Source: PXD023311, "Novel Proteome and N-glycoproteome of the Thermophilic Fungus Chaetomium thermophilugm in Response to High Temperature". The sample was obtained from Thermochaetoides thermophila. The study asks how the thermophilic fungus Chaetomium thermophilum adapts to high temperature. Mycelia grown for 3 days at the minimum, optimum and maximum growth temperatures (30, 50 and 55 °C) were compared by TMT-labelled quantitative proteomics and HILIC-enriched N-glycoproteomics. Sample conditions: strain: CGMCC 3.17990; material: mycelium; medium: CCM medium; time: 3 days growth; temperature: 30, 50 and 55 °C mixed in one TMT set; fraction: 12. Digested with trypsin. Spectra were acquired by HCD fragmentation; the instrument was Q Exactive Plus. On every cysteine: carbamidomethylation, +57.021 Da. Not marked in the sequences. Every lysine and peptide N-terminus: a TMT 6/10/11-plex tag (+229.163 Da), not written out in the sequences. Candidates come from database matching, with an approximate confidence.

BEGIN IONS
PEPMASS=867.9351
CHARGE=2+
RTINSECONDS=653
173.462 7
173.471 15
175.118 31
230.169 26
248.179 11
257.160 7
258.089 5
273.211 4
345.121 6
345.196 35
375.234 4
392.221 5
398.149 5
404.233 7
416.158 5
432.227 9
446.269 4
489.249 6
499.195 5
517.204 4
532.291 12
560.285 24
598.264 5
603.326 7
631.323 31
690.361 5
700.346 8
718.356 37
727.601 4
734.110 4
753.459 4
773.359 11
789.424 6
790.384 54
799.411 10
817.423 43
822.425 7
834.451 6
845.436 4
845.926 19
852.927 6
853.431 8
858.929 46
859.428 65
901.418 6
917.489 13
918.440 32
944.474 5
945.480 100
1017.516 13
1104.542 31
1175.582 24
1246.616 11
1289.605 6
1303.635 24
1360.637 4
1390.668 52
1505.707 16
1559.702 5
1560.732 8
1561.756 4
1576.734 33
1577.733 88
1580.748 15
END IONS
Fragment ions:
m/z 175.118: y1+
m/z 375.234: y3+
m/z 446.269: y4+
m/z 790.384: y7+
m/z 918.440: y8+
m/z 1017.516: y9+
m/z 1104.542: y10+
m/z 1175.582: y11+
m/z 1246.616: y12+
m/z 1303.635: y13+
m/z 1390.668: y14+
m/z 345.196: b1+
m/z 432.227: b2+
m/z 489.249: b3+
m/z 560.285: b4+
m/z 631.323: b5+
m/z 718.356: b6+
m/z 817.423: b7+
m/z 945.480: b8+
m/z 1289.605: b11+
m/z 1360.637: b12+
m/z 257.160: y2-NH3+
m/z 773.359: y7-NH3+
m/z 901.418: y8-NH3+
m/z 700.346: b6-H2O+
m/z 799.411: b7-H2O+
m/z 404.233: a2+
m/z 532.291: a4+
m/z 603.326: a5+
m/z 690.361: a6+
m/z 789.424: a7+
m/z 917.489: a8+
m/z 858.929: p-H2O++
m/z 258.089: internal PC
m/z 345.121: internal PCS
m/z 416.158: internal PCSA
m/z 517.204: internal PCSAT
m/z 230.169: intact tag
m/z 859.428: p-H2O++ isotope
First choice: DSGAASVQPCSATVR
Assignment confidence: near certain, 99%
PTMs: only the fixed ones | Calculated monoisotopic mass: 1733.8569 Da | Precursor mass error: -0.7 ppm | Intensity explained: 74% | Protein: BTB domain-containing protein (CTHT_0050450, G0SD17) | Position in protein: 1131-1145 | Neutral mass: 1733.856 Da | Residues whose order the peaks leave open: P9-S11, T13-V14